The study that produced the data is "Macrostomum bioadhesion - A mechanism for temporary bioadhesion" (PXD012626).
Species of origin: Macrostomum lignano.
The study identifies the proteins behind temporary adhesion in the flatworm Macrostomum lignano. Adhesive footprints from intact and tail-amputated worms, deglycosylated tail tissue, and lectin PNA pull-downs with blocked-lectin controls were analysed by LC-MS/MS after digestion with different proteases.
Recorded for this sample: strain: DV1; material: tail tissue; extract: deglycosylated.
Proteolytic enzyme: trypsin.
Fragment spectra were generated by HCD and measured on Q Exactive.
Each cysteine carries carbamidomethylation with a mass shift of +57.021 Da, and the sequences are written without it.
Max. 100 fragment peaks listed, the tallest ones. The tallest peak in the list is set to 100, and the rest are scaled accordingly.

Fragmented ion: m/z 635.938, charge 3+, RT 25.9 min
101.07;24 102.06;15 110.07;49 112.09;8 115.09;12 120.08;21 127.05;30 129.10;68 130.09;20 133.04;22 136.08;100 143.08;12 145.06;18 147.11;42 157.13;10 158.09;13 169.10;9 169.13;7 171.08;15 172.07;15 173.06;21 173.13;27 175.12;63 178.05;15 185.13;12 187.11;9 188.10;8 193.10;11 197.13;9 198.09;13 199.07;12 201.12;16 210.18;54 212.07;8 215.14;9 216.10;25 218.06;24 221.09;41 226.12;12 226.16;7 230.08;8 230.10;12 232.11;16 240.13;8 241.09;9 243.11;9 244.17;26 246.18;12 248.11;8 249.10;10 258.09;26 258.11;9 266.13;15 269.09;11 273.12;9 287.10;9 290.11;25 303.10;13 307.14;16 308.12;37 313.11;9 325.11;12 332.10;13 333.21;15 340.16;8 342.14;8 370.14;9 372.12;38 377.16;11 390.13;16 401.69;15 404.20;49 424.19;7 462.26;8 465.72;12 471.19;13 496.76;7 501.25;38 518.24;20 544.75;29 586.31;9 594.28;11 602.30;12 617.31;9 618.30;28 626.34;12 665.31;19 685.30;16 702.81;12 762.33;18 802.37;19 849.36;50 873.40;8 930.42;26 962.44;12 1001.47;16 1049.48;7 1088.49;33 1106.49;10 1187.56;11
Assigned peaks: y1 +K at 147.11, y2 +C at 307.14, y3 +P at 404.20, y4 +N at 518.24, y5 +F at 665.31, y6 +H at 802.37, y6(2+) at 401.69, y7 +A at 873.40, y8 +G at 930.42, y8(2+) at 465.72, y9 +A at 1001.47, y10 +S at 1088.49, y10(2+) at 544.75, y11 +V at 1187.56, y11(2+) at 594.28, y13(2+) +GC at 702.81, b2 +GD at 173.06, b3 +N at 287.10, y1-18 at 129.10, y1-17 at 130.09, y2-17 at 290.11, b3-18 at 269.09, b4-18 at 370.14, a2 at 145.06, internal SAG-18 at 198.09, internal SAG at 216.10, internal GAH at 266.13, internal TNG at 273.12, internal NGC at 332.10, imm. H at 110.07, imm. F at 120.08, imm. C(cam) at 133.04
Putative IDs:
#1 GDNTNGCVSAGAHFNPCK (prob. 99%)
Modifications: only the fixed ones
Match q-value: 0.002
Specificity: one end was not made by the enzyme